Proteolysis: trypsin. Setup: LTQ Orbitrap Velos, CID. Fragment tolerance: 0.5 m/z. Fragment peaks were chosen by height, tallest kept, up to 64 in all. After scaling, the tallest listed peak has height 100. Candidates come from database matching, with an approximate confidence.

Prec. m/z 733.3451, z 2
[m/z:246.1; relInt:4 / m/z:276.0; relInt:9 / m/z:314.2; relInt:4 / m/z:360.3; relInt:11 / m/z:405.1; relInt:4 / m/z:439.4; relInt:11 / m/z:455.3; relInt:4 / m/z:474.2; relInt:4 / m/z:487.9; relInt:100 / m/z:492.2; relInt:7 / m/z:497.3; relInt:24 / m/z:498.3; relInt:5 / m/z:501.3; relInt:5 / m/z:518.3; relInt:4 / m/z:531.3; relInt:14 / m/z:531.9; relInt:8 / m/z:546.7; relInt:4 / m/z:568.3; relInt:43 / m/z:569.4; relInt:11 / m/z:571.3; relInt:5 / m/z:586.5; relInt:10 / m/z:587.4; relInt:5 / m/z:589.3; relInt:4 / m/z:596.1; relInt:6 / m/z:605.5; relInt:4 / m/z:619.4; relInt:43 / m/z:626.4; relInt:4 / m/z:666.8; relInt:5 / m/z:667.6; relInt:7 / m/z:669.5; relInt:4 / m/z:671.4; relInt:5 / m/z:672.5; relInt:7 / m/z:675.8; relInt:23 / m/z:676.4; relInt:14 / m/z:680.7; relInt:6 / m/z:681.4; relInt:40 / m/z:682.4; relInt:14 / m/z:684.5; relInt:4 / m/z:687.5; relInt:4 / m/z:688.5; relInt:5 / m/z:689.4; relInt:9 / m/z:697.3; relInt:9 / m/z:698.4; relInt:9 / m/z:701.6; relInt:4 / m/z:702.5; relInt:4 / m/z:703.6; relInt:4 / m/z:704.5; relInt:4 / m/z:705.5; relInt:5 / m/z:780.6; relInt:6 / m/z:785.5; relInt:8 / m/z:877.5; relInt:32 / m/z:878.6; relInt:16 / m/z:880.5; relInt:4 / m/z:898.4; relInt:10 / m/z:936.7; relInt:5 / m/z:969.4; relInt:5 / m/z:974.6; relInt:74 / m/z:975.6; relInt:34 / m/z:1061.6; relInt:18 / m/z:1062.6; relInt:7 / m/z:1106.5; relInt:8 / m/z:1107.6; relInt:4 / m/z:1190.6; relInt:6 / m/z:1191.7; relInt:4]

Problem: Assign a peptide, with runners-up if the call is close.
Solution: {"DC(cam)ESPPVIAHGQR": "very high, 99%"}

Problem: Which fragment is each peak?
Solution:
276.0	b2+
360.3	y3+
405.1	b3+
439.4	y8++
474.2	b4-H2O+
487.9	y9++
492.2	b4+
497.3	y4+
498.3	y4+ iso1
531.3	y10++
568.3	y5+
569.4	y5+ iso1
571.3	b5-H2O+
589.3	b5+
675.8	y12++
681.4	y6+
682.4	y6+ iso1
780.6	y7+
785.5	b7+
877.5	y8+
878.6	y8+ iso1
880.5	b8-H2O+
898.4	b8+
969.4	b9+
974.6	y9+
975.6	y9+ iso1
1061.6	y10+
1062.6	y10+ iso1
1106.5	b10+
1107.6	b10+ iso1
1190.6	y11+
1191.7	y11+ iso1

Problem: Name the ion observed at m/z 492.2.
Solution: Peak m/z 492.2 -> b4+: the first 4 residues (DCES), charge 1+.